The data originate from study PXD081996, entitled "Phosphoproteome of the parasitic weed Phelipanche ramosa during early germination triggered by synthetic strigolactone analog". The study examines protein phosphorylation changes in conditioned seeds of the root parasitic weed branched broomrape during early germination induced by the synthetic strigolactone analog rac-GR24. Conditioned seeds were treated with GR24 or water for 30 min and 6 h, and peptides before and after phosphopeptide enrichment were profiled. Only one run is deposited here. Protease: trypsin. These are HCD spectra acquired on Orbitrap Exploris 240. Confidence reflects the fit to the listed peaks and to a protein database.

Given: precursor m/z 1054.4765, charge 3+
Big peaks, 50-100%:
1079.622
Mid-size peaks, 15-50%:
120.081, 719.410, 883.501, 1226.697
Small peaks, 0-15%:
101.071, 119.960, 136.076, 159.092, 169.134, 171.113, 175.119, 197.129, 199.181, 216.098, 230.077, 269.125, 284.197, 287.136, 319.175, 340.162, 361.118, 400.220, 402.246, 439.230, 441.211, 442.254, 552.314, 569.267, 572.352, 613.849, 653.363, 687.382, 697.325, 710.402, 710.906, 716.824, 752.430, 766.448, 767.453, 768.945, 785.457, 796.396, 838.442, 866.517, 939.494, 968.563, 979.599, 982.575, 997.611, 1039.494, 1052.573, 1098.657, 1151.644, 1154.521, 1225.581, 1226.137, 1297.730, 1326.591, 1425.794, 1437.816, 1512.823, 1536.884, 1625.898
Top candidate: NDMVEYFGEQLSGFAFTAN[Deamidated]GWVQSYGSR, probability 90%
Elemental formula: C142H197N35O46S | Monoisotopic mass: 3160.3873 Da | Mass error: +6.5 ppm | Matched intensity: 18% | Cleavages seen: 11 of 27 | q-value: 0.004
Marked peaks: 101.071 = imm(Q), 120.081 = imm(F), 136.076 = imm(Y), 159.092 = imm(W), 175.119 = y1, 230.077 = b2, 319.175 = y3, 340.162 = y6-H2O^2, 361.118 = b3, 569.267 = y5, 697.325 = y6, 796.396 = y7, 1039.494 = y9, 1154.521 = y10, 1225.581 = y11, 1326.591 = b11